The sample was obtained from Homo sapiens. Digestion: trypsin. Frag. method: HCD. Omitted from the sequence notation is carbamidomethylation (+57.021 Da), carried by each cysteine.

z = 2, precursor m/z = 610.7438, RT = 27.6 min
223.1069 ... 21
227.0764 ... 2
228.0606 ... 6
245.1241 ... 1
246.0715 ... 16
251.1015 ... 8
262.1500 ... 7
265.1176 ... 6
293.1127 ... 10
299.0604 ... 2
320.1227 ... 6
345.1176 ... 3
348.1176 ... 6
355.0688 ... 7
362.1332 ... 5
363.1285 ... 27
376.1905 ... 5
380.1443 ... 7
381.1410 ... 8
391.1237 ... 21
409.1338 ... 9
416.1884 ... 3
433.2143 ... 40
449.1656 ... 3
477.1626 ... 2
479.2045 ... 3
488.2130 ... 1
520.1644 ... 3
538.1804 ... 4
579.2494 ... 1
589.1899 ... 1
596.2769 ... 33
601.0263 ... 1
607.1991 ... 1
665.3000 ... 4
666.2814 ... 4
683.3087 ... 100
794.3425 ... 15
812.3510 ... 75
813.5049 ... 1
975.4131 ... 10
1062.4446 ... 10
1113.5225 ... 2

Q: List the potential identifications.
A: [Carbamyl]-DSYESYGNSR - 99%

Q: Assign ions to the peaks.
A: 223.1069 int. SY-28, 228.0606 b2-18, 245.1241 y2-17, 246.0715 b2, 251.1015 int. SY, 262.1500 y2, 265.1176 int. YE-28, 293.1127 int. YE, 362.1332 int. SYE-18, 376.1905 y3, 380.1443 int. SYE, 381.1410 a3, 391.1237 b3-18, 409.1338 b3, 416.1884 y4-17, 433.2143 y4, 479.2045 y8-18^2+, 488.2130 y8^2+, 520.1644 b4-18, 538.1804 b4, 579.2494 y5-17, 596.2769 y5, 607.1991 b5-18, 665.3000 y6-18, 666.2814 y6-17, 683.3087 y6, 794.3425 y7-18, 812.3510 y7, 975.4131 y8, 1062.4446 y9

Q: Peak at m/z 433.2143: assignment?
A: The peak at m/z 433.2143 is assigned to y4, which represents the last 4 residues (GNSR), charge 1+.